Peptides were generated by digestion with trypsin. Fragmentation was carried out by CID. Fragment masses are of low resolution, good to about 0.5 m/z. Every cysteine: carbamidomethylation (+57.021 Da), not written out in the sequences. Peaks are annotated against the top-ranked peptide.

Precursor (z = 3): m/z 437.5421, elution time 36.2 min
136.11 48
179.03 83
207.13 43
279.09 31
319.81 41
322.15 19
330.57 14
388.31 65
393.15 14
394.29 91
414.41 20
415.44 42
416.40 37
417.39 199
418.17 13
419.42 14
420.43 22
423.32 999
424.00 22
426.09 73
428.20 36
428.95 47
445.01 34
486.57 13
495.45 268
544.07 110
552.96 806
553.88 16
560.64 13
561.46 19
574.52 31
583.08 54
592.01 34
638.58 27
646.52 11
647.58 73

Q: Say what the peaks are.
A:
638.58 y5+
319.81 y5++
388.31 y6++ +H
445.01 y7++ +I
495.45 y8++ +T
552.96 y9++ +D
207.13 b1+ +(carb)-Y
423.32 b3+ +DT
583.08 b9++
544.07 y9-H2O++
179.03 a1+
136.11 imm Y

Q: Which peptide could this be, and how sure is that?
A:
  (carb)-YDTIHGRYDK - very likely, 85%
  another sequence or form - long shot, 15%